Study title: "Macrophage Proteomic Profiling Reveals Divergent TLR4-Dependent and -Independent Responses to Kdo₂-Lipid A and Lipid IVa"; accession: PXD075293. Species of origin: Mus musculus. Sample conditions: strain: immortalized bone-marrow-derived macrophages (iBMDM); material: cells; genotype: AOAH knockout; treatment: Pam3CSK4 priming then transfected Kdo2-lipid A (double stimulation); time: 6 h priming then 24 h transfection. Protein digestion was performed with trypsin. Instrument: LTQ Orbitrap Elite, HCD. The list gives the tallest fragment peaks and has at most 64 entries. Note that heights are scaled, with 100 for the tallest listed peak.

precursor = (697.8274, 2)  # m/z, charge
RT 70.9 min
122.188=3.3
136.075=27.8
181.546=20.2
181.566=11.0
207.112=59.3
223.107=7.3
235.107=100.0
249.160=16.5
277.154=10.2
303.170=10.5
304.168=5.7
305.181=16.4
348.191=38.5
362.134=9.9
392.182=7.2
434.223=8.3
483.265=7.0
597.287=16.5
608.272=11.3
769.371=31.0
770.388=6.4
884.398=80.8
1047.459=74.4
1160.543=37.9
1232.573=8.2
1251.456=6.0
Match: YALYDATYETK[Carbamidomethyl] (50%); else YALYDATYE[Carbamidomethyl]TK (10%)
The fragments leave the site open.
Peak assignments for the leading candidate: imm. Y 136.075, a2 207.112, b2 235.107, LY-CO internal 249.160, LY internal 277.154, y2 305.181, b3 348.191, LYD internal 392.182, y3 434.223, y4 597.287, b5-H2O 608.272, y6 769.371, y7 884.398, y8 1047.459, y9 1160.543